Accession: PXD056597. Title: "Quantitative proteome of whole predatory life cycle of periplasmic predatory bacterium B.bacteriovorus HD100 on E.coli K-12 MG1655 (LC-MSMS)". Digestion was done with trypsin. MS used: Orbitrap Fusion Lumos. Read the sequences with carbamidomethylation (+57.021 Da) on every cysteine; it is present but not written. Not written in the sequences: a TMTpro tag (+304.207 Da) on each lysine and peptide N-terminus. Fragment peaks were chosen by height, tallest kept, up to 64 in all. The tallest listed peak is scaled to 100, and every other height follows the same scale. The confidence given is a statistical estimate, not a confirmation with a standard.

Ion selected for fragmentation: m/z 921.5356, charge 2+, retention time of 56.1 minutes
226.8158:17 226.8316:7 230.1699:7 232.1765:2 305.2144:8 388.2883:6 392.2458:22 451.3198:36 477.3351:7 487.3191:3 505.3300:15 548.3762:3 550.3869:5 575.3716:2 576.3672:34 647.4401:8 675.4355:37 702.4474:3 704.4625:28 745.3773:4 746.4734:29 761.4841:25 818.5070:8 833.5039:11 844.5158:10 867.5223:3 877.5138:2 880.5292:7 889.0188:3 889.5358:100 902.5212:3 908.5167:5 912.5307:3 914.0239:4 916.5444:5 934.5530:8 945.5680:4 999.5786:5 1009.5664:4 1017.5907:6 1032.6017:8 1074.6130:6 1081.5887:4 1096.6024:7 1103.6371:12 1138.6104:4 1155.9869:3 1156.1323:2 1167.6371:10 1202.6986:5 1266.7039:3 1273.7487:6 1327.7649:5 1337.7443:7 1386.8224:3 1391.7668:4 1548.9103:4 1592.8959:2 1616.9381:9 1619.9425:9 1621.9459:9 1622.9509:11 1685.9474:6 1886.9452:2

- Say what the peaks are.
  tag ion	305.21
b1+	392.25
y1+	451.32
a2+	477.34
b2-H2O+	487.32
b2+	505.33
a3+	548.38
y2+	550.39
b3+	576.37
a4+	647.44
b4+	675.44
y4+	704.46
b5+	746.47
y5+	761.48
b6+	833.50
y6-CH4SO+	844.52
p-CH4SO++	889.54
y6+	908.52
p-H2O++	912.53
b7-H2O+	916.54
b7+	934.55
y7-CH4SO+	945.57
y7+	1009.57
b8-CH4SO+	1017.59
y8-CH4SO+	1032.60
b9-CH4SO+	1074.61
b8+	1081.59
y8+	1096.60
y9-CH4SO+	1103.64
b9+	1138.61
y9+	1167.64
y10-CH4SO+	1202.70
y10+	1266.70
y11-CH4SO+	1273.75
y11+	1337.74
y12-CH4SO+	1386.82

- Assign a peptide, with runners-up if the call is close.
  SIAVASTM[Oxidation]GPGVK 99%

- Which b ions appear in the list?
  b1, b2, b3, b4, b5, b6, b7, b8 and b9.

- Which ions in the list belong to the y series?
  y1, y2, y4, y5, y6, y7, y8, y9, y10 and y11.